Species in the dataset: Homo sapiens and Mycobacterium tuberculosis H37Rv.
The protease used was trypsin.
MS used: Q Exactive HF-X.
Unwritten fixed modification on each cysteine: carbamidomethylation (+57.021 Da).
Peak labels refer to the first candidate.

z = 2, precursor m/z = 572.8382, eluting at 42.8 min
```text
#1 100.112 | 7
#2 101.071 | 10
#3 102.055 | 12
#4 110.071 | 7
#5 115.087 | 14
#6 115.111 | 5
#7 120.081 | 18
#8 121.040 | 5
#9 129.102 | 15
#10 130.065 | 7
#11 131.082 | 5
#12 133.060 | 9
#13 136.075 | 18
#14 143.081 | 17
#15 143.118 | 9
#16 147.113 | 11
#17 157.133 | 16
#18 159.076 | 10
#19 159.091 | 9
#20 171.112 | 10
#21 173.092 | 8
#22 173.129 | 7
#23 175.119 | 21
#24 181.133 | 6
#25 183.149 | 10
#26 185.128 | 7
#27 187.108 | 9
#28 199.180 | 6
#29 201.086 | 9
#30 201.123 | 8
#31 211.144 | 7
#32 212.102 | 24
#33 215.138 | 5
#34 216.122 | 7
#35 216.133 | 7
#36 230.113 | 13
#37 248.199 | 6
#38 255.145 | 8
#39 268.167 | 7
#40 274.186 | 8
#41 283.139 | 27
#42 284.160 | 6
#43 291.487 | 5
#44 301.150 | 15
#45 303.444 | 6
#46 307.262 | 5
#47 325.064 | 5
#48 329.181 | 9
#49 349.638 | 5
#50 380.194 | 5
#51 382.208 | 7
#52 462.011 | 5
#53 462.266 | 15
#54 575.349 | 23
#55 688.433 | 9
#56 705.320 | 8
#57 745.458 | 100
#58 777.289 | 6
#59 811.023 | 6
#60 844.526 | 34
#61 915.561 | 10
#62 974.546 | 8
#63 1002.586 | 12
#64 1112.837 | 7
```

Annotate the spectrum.
175.119: y1 +R
462.266: y4 +SVT
575.349: y5 +L
688.433: y6 +L
745.458: y7 +G
844.526: y8 +V
915.561: y9 +A
1002.586: y10 +S
143.081: b2 +AA
230.113: b3 +S
301.150: b4 +A
212.102: b3-H2O
283.139: b4-H2O
382.208: b5-H2O
115.087: a2
131.082: AS-CO internal
143.118: AV-CO internal
159.076: AS internal
171.112: AV internal
173.129: LS-CO internal
187.108: SV internal
201.123: LS internal
329.181: ASAV internal

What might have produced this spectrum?
#1 AASAVGLLSVTR (prob. 99%)

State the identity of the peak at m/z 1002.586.
The signal at m/z 1002.586 corresponds to y10, namely the last 10 residues (SAVGLLSVTR), charge 1+.

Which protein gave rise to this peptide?
Conserved protein (Rv1489, L7N692, Mycobacterium tuberculosis), residues 53 to 64.

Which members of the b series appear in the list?
b2, b3 and b4.